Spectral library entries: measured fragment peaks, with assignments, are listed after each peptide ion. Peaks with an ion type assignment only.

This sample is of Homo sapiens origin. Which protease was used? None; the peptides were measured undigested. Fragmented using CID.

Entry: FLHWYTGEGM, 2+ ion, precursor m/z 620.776
207.08 : 181 [y2]
288.12 : 27 [int(TGE)]
318.11 : 24 [y3-18]
375.13 : 85 [y4-18]
393.14 : 97 [y4]
398.22 : 115 [b3]
476.18 : 68 [y5-18]
481.70 : 112 [y8-18^2+]
494.19 : 280 [y5]
508.74 : 48 [b8-18^2+]
517.74 : 82 [b8^2+]
537.25 : 166 [b9-18^2+]
546.25 : 225 [b9^2+]
584.30 : 113 [b4]
657.26 : 94 [y6]
719.37 : 28 [a5]
747.36 : 426 [b5]
825.32 : 55 [y7-18]
830.40 : 61 [b6-18]
843.33 : 109 [y7]
848.41 : 354 [b6]
887.42 : 35 [b7-18]
905.43 : 130 [b7]
962.38 : 32 [y8-18]
980.39 : 45 [y8]
1016.46 : 39 [b8-18]
1034.47 : 999 [b8]
1091.49 : 332 [b9]
How sure: high, 99%

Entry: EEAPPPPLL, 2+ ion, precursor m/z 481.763
312.12 : 385 [b3-18]
330.13 : 197 [b3]
342.24 : 121 [y3]
439.29 : 179 [y4]
536.35 : 125 [y5]
621.29 : 159 [b6]
633.40 : 999 [y6]
813.42 : 187 [b8-18]
831.43 : 295 [b8]
How sure: high, 99%

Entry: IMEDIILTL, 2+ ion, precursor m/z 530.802
215.14 : 82 [y2-18]
217.14 : 17 [a2]
233.15 : 66 [y2]
328.22 : 49 [y3-18]
346.23 : 569 [y3]
441.31 : 30 [y4-18]
459.32 : 287 [y4]
602.28 : 364 [b5]
715.37 : 999 [b6]
798.46 : 57 [y7-18]
828.45 : 123 [b7]
911.49 : 17 [b8-18]
929.50 : 112 [b8]
How sure: high, 99%